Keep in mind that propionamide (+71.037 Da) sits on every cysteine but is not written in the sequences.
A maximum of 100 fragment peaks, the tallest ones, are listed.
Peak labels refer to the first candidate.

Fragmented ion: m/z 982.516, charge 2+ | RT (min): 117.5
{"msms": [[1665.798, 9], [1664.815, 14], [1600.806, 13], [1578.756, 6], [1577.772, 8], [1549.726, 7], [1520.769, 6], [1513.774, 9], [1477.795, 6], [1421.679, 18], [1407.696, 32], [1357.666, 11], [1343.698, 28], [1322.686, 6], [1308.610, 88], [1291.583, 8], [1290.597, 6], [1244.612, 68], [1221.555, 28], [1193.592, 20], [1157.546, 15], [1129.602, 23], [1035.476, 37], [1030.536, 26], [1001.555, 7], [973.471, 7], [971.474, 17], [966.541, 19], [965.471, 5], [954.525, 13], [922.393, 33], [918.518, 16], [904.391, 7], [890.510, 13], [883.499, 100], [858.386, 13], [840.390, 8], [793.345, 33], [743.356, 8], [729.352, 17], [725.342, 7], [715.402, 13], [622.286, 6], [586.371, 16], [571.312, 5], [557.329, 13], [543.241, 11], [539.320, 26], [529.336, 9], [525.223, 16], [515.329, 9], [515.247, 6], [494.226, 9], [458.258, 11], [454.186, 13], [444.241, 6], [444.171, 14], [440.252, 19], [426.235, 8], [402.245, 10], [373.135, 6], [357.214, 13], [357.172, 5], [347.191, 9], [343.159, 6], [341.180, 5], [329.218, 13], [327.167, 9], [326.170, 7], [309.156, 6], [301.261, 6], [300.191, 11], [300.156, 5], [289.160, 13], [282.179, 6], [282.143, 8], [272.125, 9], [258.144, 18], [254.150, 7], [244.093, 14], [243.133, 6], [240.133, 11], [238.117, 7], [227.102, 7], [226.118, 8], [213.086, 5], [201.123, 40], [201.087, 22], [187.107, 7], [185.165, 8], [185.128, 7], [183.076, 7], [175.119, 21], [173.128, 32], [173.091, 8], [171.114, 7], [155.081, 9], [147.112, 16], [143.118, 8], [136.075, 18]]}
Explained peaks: 175.119 (y1), 289.160 (y2), 402.245 (y3), 515.329 (y4), 586.371 (y5), 715.402 (y6), 883.499 (y8), 1193.592 (y10), 1308.610 (y11), 1407.696 (y12), 1520.769 (y13), 1577.772 (y14), 1664.815 (y15), 201.123 (b2), 300.191 (b3), 444.241 (b5), 557.329 (b6), 515.247 (y9-17^2), 1290.597 (y11-18), 1291.583 (y11-17), 282.179 (b3-18), 426.235 (b5-18), 539.320 (b6-18), 173.128 (a2), 529.336 (a6), 240.133 (internal SGL-18), 258.144 (internal SGL), 272.125 (internal AEA), 357.214 (internal VSGL)
Peptide: TVVSGLVDFM[+31.9898]PAEALINR - high
Calculated monoisotopic mass: 1963.0085 Da
Explained intensity: 39%
Protein match: tRNA-binding domain-containing protein (PANT1444_LOCUS9047, A0A7S0HMM9)
Protein positions: 60-77

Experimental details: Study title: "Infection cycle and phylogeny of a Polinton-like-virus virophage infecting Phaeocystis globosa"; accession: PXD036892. The sample: method: Q Exactive HF. Digestion of the proteins employed trypsin. Dissociation method: HCD.